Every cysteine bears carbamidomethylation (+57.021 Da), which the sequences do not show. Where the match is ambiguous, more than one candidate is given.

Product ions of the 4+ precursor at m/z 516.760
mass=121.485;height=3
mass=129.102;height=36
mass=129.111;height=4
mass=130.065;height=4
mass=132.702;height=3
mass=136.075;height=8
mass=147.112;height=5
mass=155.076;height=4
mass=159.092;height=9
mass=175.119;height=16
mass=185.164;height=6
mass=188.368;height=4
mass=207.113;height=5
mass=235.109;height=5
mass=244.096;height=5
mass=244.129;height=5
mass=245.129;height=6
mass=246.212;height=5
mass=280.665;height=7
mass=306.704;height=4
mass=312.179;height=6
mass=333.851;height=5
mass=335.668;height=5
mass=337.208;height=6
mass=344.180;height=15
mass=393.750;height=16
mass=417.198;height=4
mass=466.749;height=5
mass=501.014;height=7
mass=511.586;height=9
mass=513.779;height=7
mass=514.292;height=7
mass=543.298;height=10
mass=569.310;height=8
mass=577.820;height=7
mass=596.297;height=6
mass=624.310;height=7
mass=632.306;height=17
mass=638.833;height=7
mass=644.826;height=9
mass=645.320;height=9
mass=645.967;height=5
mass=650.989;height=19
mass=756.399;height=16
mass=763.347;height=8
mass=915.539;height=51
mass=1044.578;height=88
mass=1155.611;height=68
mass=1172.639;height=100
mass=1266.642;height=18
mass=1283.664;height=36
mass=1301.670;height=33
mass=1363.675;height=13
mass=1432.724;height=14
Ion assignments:
mz,ion
175.119,y_1
244.129,int KD
280.665,y_5²⁺
337.208,y_6²⁺
393.750,y_7²⁺
543.298,y_5-NH3
577.820,y_10-H2O²⁺
632.306,b_5
650.989,y_16³⁺
763.347,b_6
915.539,y_8
1044.578,y_9
1155.611,y_10-NH3
1172.639,y_10
1283.664,y_11-H2O
1301.670,y_11
1432.724,y_12
Rank 1: LKDQM[+15.9949]MEQEELIAGTRR - 98%
Molecular formula: C84H146N26O30S2; Matched intensity: 64%; Bonds covered: 10 of 16; Source protein: Kinesin-like protein (LOC113504608, A0A7E5WR31); Species: Trichoplusia ni; Observed mass: 2063.011 Da; Residues the ladder does not order: K2-M5, A13-R16

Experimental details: The study covers Spodoptera frugiperda and Trichoplusia ni. The sample: strain: High Five; material: cells; extract: tryptic peptides, high pH reversed-phase prefractionated; method: MaxQuant Andromeda peak list, HCD FTMS. Protease for the digest: trypsin. Note that fragments of known charge are reported as if singly charged.